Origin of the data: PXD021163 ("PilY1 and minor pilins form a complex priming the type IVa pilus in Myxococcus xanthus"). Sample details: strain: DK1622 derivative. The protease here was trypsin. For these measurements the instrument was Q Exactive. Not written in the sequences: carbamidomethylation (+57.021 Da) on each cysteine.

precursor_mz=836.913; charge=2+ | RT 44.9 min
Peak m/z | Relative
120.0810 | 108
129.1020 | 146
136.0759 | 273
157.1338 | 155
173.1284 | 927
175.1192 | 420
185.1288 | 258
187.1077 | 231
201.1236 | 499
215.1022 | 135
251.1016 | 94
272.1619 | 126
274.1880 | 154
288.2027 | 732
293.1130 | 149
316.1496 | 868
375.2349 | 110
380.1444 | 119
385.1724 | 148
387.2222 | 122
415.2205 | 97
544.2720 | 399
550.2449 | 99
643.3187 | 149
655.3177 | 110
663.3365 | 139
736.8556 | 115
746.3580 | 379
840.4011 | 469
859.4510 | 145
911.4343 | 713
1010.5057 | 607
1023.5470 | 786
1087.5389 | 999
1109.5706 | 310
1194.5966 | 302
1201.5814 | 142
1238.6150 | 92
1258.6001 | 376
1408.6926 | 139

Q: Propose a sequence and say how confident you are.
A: TVDVGNPMLSM(ox)HSIR (near certain)

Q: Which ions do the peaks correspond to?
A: y1+ at 175.1192, y2+ at 288.2027, y3+ at 375.2349, y6+ at 746.3580, y7+ at 859.4510, y9+ at 1087.5389, y9++ at 544.2720, y10+ at 1201.5814, y11+ at 1258.6001, y13++ at 736.8556, b2+ at 201.1236, b3+ at 316.1496, b4+ at 415.2205, y9-CH4SO+ at 1023.5470, y11-CH4SO+ at 1194.5966, y13-CH4SO+ at 1408.6926, a2+ at 173.1284, a4+ at 387.2222, internal-VD-CO at 187.1077, internal-VD at 215.1022

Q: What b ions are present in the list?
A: b2, b3 and b4.

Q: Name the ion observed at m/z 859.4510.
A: m/z 859.4510 is y7+: the last 7 residues (LSMHSIR), charge 1+.

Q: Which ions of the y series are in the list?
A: y1, y2, y3, y6, y7, y9, y10, y11 and y13.